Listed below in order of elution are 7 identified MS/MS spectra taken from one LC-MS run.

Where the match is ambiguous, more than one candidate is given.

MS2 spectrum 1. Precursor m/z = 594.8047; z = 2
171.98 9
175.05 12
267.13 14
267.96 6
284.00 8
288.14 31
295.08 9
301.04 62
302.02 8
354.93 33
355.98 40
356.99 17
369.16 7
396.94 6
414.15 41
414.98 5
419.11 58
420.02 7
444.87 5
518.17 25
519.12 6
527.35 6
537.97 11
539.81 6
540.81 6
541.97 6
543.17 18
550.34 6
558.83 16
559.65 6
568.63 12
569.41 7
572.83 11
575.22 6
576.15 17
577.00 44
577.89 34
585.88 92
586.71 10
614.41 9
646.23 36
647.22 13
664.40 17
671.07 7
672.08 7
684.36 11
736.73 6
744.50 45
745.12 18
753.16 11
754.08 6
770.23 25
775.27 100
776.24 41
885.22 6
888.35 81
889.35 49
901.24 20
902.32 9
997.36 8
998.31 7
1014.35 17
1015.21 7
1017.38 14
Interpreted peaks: 175.05 -> y1 +R | 288.14 -> y2 +I | 419.11 -> y3 +M | 518.17 -> y4 +V | 646.23 -> y5 +Q | 775.27 -> y6 +E | 888.35 -> y7 +I | 444.87 -> y7^2 | 1017.38 -> y8 +E | 171.98 -> b2 +NG | 301.04 -> b3 +E | 414.15 -> b4 +I | 543.17 -> b5 +E | 671.07 -> b6 +Q | 770.23 -> b7 +V | 901.24 -> b8 +M | 1014.35 -> b9 +I | 284.00 -> b3-NH3 | 396.94 -> b4-NH3 | 753.16 -> b7-NH3 | 997.36 -> b9-NH3 | 585.88 -> precursor-H2O^2 | 414.98 -> b4 13C | 420.02 -> y3 13C | 519.12 -> y4 13C | 647.22 -> y5 13C | 754.08 -> b7-NH3 13C | 776.24 -> y6 13C | 889.35 -> y7 13C | 902.32 -> b8 13C | 1015.21 -> b9 13C
Sequence: NGEIEQVMIR
Probability: 99%
Monoisotopic mass: 1187.5969 Da
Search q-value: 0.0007

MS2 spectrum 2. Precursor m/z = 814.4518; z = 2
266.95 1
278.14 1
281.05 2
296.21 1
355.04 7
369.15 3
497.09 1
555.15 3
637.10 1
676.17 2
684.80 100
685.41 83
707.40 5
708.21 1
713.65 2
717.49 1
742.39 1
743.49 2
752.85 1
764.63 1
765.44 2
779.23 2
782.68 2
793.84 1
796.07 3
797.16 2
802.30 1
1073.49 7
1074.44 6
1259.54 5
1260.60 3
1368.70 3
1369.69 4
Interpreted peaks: 369.15 -> y3 +PPR | 1073.49 -> y10 | 1368.70 -> y13 +PPT | 684.80 -> y13^2 | 555.15 -> b5 | 1259.54 -> b12 | 802.30 -> b8-H2O | 1074.44 -> y10 13C | 1260.60 -> b12 13C
Sequence: VC[Carbamidomethyl]PPTPPALVVQPPR
Probability: 90%
Monoisotopic mass: 1626.8916 Da
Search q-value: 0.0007

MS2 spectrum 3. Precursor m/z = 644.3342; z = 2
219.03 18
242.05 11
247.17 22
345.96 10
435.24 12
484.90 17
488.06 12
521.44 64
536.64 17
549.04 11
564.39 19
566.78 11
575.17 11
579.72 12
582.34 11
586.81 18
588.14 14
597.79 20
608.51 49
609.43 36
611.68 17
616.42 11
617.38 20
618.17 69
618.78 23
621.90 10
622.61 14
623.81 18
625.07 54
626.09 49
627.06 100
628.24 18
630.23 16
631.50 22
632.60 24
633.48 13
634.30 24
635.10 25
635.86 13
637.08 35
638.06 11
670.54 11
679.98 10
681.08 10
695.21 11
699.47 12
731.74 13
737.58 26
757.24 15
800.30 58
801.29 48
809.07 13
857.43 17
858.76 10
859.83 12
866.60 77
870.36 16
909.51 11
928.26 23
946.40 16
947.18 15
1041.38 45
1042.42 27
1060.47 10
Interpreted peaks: 637.08 -> y5 | 800.30 -> y6 +Y | 928.26 -> y7 +Q | 1041.38 -> y8 +L | 521.44 -> y8^2 | 247.17 -> b2 +FV | 488.06 -> b4 +LQ | 634.30 -> b5-NH3 | 219.03 -> a2 | 635.10 -> precursor-H2O^2 | 638.06 -> y5 13C | 1042.42 -> y8 13C
Sequence: FVLQYPYTEK
Probability: 90%
Monoisotopic mass: 1286.6547 Da
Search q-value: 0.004

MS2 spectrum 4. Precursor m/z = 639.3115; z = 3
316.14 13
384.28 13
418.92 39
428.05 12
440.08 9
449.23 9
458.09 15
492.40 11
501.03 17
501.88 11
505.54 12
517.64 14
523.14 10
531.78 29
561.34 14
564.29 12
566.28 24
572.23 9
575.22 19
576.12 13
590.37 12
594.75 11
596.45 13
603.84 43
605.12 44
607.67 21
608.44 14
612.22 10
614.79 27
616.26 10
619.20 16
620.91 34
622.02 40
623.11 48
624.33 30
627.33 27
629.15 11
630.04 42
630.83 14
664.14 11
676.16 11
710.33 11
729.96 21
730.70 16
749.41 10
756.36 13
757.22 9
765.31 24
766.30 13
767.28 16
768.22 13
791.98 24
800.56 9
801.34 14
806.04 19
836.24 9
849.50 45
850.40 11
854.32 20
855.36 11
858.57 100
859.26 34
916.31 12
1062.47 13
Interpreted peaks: 854.32 -> y8 | 614.79 -> y11^2 +KVF | 729.96 -> y13^2 +DD | 858.57 -> y16^2 +DAA | 316.14 -> b3 +SLD | 1062.47 -> b10 | 531.78 -> b10^2 | 564.29 -> y4-H2O | 458.09 -> b5 or b9^2 | 765.31 -> y14^2 or y7-H2O | 855.36 -> y8 13C
Sequence: SLDAADDKVFAGSGFIM[Oxidation]R
Probability: 90%
Monoisotopic mass: 1914.9146 Da
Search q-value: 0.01
Source protein: Peptidase S1 domain-containing protein (PMACD_LOCUS12255, A0A821VT59)
Protein positions: 414-431

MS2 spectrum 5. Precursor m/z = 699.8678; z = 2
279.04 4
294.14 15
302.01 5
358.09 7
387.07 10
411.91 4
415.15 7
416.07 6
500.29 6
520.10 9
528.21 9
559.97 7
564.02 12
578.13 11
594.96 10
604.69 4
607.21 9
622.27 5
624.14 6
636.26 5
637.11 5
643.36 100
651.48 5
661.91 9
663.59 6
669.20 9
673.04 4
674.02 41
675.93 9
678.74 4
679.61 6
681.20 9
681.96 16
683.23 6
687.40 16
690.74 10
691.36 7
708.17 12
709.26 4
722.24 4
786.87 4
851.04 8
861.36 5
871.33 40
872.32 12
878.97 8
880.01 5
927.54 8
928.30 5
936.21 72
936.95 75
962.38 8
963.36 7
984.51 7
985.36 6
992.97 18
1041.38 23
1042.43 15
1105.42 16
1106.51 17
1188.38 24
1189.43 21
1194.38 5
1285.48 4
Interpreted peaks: 294.14 -> y2 +FK | 520.10 -> y4 +PE | 607.21 -> y5 +S | 708.17 -> y6 +T | 871.33 -> y7 +Y | 984.51 -> y8 +L | 1041.38 -> y9 +G | 1188.38 -> y10 +F | 594.96 -> y10^2 | 1285.48 -> y11 +P | 643.36 -> y11^2 | 358.09 -> b3 +IPF | 415.15 -> b4 +G | 528.21 -> b5 +L | 1105.42 -> b10 | 861.36 -> b8-H2O | 387.07 -> a4 | 500.29 -> a5 | 690.74 -> precursor-H2O^2 | 709.26 -> y6 13C | 872.32 -> y7 13C | 985.36 -> y8 13C | 1042.43 -> y9 13C | 1189.43 -> y10 13C
Sequence: IPFGLYTSPEFK
Probability: 99%
Monoisotopic mass: 1397.7231 Da
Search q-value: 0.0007

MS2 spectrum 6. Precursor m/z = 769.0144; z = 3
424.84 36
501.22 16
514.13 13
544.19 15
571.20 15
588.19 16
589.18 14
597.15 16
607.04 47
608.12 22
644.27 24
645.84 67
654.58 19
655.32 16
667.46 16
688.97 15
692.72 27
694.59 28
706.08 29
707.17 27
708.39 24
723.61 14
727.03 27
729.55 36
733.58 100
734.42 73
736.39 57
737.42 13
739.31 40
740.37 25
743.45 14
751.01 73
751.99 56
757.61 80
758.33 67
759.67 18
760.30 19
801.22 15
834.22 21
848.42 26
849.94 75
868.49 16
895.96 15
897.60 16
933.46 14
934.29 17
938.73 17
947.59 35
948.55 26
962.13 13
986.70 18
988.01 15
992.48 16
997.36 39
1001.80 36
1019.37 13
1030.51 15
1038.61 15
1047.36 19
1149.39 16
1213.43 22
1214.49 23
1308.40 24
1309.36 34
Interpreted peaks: 607.04 -> y5 | 706.08 -> y6 +V | 834.22 -> y7 +Q | 997.36 -> y8 +Y | 947.59 -> y15^2 | 934.29 -> b8 | 1308.40 -> b11 +C[Carbamidomethyl]TL | 654.58 -> b11^2 | 736.39 -> b12^2 +Y | 849.94 -> b14^2 +QV | 986.70 -> b16^2 +NC[Carbamidomethyl] | 645.84 -> b11-H2O^2 | 608.12 -> y5 13C
Sequence: VLAQFEDMC[Carbamidomethyl]TLYQVNC[Carbamidomethyl]EGK
Probability: 90%
Monoisotopic mass: 2304.0225 Da
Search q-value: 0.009

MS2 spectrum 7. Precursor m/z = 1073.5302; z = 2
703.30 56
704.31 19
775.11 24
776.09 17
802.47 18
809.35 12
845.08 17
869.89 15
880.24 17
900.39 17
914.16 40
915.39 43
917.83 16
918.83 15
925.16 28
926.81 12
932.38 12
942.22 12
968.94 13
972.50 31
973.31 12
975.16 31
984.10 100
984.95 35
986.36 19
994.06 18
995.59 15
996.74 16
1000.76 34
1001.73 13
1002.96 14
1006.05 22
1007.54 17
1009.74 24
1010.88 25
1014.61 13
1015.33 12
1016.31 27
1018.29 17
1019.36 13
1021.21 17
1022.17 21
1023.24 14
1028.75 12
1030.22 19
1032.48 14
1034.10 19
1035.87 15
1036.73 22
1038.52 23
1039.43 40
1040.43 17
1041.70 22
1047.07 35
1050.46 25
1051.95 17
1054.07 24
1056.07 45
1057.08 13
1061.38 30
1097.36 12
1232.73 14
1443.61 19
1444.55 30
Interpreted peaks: 703.30 -> y8 | 802.47 -> y9 +V | 915.39 -> y10 +L | 1014.61 -> y11 +V | 914.16 -> y18^2 | 1443.61 -> b13 | 1015.33 -> b9-H2O | 1016.31 -> b9-NH3 or y20^2 | 704.31 -> y8 13C
Sequence: DGFPSDWNNVVLVGGASNGIK
Probability: 90%
Monoisotopic mass: 2145.0491 Da
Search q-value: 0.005
Source protein: alanine transaminase (PMACD_LOCUS13548, A0A821WRV3)
Protein positions: 173-193

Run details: Material from Pieris rapae rapae was analysed. The study characterizes the sperm proteome of the Cabbage White butterfly, comparing fertilizing eupyrene sperm with anucleate apyrene sperm. Sperm morphs were separated by panning from wild-caught adult males, pooled three males per biological replicate (six per morph), and analyzed label-free with technical replicates. The digesting enzyme was trypsin. MS instrument: Orbitrap Fusion Lumos | fragmentation: CID. MS2 resolution: low (0.5 m/z tolerance).